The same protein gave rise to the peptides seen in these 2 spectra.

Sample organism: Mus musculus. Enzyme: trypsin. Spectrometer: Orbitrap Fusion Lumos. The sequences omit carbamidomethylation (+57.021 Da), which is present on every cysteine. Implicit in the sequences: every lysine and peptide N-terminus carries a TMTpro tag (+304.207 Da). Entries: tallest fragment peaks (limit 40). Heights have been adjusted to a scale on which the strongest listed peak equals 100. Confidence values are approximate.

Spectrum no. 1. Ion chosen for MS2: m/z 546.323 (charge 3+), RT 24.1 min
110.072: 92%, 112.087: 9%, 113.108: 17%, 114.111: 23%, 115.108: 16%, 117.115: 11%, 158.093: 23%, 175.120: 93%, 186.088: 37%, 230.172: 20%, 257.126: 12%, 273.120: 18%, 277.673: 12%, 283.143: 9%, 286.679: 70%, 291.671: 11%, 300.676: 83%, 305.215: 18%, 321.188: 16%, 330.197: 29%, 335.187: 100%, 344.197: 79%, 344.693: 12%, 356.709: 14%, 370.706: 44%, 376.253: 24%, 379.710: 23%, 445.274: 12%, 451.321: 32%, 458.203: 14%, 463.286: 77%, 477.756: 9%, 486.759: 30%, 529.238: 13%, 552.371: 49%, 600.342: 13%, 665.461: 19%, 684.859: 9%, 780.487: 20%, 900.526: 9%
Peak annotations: y1 +K 451.321; y2 +T 552.371; y3 +I 665.461; y4 +D 780.487; b1 +A 376.253; b2 +S 463.286; b3 +H 600.342; b3++ 300.676; b4++ +S 344.197; b5++ +A 379.710; b7++ +VD 486.759; b2-H2O 445.274; b3-H2O++ 291.671; b4-H2O++ 335.187; b5-H2O++ 370.706; b7-H2O++ 477.756; imm. H 110.072; intact tag 305.215
Top hit: ASHSAVDITK - secure

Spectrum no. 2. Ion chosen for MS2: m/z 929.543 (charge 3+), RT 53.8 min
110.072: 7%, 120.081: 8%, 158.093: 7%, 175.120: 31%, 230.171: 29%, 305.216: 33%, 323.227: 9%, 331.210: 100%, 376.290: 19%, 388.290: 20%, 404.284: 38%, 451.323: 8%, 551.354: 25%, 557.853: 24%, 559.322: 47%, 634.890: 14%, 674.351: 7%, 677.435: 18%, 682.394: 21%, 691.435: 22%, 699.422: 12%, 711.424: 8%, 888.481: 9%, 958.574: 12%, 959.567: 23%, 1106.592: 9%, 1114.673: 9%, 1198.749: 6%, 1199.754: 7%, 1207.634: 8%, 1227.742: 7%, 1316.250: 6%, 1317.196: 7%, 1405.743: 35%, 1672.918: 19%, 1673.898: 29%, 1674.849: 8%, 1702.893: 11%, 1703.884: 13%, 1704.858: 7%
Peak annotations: y1 +R 175.120; y3 +GV 331.210; y5 +ID 559.322; y6 +D 674.351; y8 +TL 888.481; y10 +FA 1106.592; y11 +T 1207.634; y13 +PT 1405.743; b1 +V 404.284; b2 +F 551.354; b3 +M 682.394; b4++ +K 557.853; b6++ +PG 634.890; b7++ +L 691.435; y1-NH3 158.093; a1 376.290; internal FMK 711.424; imm. F 120.081; intact tag 305.216
Top hit: VFMKPGLPTTFATLDIDGVR - probable

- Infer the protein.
  Gephyrin (Gphn, Q8BUV3).

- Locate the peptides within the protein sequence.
  ASHSAVDITK (335-344), VFMKPGLPTTFATLDIDGVR (632-651).

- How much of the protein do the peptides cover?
  30 out of 769 residues (4%).